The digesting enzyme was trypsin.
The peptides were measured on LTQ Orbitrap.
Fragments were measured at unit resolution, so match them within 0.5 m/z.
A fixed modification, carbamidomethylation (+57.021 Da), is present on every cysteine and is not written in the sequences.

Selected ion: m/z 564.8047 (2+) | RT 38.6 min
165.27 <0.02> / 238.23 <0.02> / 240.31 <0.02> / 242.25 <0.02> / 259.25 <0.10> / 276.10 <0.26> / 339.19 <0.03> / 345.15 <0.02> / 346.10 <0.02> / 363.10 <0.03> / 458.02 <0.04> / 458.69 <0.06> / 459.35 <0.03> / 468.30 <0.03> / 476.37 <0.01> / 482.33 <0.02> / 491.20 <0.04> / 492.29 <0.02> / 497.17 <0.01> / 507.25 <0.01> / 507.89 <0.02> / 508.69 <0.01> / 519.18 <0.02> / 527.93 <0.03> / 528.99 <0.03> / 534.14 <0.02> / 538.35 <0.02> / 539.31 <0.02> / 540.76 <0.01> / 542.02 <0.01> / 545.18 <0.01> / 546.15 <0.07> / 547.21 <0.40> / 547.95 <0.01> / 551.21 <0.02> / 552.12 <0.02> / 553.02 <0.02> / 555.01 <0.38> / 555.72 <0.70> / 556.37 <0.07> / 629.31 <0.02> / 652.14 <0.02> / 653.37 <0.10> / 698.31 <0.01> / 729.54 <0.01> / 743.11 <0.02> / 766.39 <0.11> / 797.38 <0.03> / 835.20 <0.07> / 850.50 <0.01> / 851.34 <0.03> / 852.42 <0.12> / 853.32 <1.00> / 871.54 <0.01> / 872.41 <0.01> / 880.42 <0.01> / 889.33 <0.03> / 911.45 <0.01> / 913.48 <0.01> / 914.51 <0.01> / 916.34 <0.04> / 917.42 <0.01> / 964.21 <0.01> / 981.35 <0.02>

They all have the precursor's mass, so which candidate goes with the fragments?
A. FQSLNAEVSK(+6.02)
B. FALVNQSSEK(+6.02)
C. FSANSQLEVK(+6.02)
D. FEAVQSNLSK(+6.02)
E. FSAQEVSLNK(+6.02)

Option A, FQSLNAEVSK(+6.02). Count the b and y ions that match: 13 for A, 5 for B, 3 for C, 5 for D and 2 for E.

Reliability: 99%
Assigned peaks: 339.19: y3+, 468.30: y4+, 539.31: y5+, 653.37: y6+, 766.39: y7+, 853.32: y8+, 491.20: y9++, 276.10: b2+, 363.10: b3+, 889.33: b8+, 259.25: b2-NH3+, 345.15: b3-H2O+, 555.72: precursor-H2O++